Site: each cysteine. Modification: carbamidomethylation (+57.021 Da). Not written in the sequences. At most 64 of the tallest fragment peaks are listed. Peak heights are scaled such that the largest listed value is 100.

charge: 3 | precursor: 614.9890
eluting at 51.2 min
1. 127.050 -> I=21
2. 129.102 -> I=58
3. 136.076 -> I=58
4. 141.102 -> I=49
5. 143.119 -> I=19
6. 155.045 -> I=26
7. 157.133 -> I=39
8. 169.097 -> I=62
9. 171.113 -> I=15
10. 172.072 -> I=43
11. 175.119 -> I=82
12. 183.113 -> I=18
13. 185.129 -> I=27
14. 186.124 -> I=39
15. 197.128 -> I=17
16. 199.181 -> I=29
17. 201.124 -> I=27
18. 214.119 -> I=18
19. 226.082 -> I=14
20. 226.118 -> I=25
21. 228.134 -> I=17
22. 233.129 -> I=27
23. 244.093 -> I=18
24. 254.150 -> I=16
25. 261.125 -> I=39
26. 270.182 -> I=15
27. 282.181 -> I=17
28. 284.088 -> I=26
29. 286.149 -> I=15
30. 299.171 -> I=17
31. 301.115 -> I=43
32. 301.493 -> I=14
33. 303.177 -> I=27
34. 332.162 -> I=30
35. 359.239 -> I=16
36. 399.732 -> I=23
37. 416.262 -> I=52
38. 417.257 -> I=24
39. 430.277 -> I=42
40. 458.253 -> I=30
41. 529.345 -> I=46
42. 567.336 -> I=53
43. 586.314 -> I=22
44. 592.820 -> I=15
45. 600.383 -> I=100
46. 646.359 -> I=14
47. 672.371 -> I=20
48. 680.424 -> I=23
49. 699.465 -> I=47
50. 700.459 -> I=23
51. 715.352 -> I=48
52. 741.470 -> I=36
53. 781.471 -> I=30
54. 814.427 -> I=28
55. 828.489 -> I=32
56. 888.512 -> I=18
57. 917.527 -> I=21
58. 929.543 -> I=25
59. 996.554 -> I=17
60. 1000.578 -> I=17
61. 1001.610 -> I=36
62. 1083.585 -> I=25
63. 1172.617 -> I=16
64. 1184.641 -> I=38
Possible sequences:
1. GNEISAVGDATEVALIQR, 0.99
Mods: none
Calculated monoisotopic mass: 1841.9483 Da
Mass error: -1.7 ppm
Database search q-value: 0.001
Observed mass: 1841.945 Da
Order not shown by the fragments: G1-N2, I4-V7, G8-D9, E12-V13
Labelled peaks:
155.045,b2-NH3
172.072,b2
175.119,y1
228.134,int AVG
244.093,int GDA
284.088,b3-NH3
286.149,y2-NH3
301.115,b3
303.177,y2
416.262,y3
529.345,y4
600.383,y5
828.489,y7
929.543,y8
1000.578,y9
1172.617,y11

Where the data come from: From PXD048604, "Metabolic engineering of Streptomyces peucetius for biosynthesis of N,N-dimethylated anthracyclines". Source species: Streptomyces peucetius subsp. caesius. Proteins were cut into peptides with trypsin. Peptides were fragmented with HCD and the spectra were recorded on Q Exactive HF.